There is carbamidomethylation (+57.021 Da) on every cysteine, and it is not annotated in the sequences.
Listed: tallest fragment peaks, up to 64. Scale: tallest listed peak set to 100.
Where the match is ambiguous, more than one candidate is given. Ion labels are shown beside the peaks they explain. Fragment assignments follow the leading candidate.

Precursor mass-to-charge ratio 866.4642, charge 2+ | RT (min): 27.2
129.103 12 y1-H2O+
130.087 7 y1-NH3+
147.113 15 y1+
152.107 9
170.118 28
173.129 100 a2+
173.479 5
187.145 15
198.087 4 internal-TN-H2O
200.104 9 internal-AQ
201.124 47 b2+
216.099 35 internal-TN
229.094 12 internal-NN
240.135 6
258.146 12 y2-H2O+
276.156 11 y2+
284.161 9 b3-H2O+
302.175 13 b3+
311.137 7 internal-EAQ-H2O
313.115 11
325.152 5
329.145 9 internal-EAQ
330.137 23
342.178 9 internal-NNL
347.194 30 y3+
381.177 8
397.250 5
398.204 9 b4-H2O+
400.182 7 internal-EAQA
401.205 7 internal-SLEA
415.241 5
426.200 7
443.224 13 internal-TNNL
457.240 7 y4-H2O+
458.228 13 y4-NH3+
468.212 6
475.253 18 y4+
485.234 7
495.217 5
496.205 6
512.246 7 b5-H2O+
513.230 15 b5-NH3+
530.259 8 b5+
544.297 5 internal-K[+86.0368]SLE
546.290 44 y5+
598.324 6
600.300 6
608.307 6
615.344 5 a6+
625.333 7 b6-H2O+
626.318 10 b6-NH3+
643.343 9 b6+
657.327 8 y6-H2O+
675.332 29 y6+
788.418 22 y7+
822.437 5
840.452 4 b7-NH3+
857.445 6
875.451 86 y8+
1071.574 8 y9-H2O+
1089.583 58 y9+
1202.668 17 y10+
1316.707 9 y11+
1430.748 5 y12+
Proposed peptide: TVTNNLK[+86.0368]SLEAQAEK
Conf.: fairly confident, 90%
Other candidates: none close
Formula: C73H126N20O28
Mass error: +5.1 ppm
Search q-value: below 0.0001
Protein match: Tropomyosin alpha-1 chain (Tpm1, P58771)
Organism: Mus musculus

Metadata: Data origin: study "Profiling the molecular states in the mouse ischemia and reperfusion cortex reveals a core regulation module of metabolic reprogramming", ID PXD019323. The origin of the sample is Mus musculus. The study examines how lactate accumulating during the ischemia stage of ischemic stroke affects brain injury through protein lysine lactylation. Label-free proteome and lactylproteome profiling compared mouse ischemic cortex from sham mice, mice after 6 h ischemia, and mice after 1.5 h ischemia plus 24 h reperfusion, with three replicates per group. Proteolysis: trypsin. The fragmentation method was HCD, and the measurements were made on Q Exactive Plus.